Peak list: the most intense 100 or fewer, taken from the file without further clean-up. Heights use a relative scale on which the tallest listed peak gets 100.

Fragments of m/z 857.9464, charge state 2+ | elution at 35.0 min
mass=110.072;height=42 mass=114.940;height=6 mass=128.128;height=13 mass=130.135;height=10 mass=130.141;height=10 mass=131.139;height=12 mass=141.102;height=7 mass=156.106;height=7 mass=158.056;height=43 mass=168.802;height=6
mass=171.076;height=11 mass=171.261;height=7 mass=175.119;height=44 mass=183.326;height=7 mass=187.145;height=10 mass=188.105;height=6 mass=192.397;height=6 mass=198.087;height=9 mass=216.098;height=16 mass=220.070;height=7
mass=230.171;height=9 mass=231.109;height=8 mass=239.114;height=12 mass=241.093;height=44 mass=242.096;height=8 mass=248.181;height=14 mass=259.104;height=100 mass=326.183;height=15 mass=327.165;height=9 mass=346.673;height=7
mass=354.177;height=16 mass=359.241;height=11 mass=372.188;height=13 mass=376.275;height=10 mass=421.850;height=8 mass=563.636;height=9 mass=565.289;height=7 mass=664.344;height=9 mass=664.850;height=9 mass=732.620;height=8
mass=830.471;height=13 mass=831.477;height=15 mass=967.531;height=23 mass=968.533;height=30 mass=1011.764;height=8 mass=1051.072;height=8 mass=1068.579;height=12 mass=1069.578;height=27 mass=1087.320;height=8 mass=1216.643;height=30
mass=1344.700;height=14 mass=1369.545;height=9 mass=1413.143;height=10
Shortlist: {"[Carbamyl]-NTIQFTHTQIEAIR": 0.99}
Molecular formula: C74H119N23O24; Calculated monoisotopic mass: 1713.8798 Da; Cleavages seen: 8 of 13; Order not fixed by the main ion series: Q4-F5, T8-E11, A12-I13
Fragment ions:
m/z 259.104: b2
m/z 175.119: y1
m/z 241.093: b2-H2O
m/z 158.056: b1
m/z 110.072: immonium H
m/z 967.531: y8
m/z 354.177: b3-H2O
m/z 830.471: y7
m/z 372.188: b3
m/z 1068.579: y9
m/z 239.114: TH internal
m/z 359.241: y3
m/z 242.096: b2-H2O iso1
m/z 231.109: a2

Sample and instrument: Taxon: Homo sapiens. Sample details: strain: U1810; material: lung cancer cell line cells; time: 32 h after transfection; method: TMT-10plex, HiRIEF, Q Exactive. Digestion: trypsin. The method of fragmentation was HCD.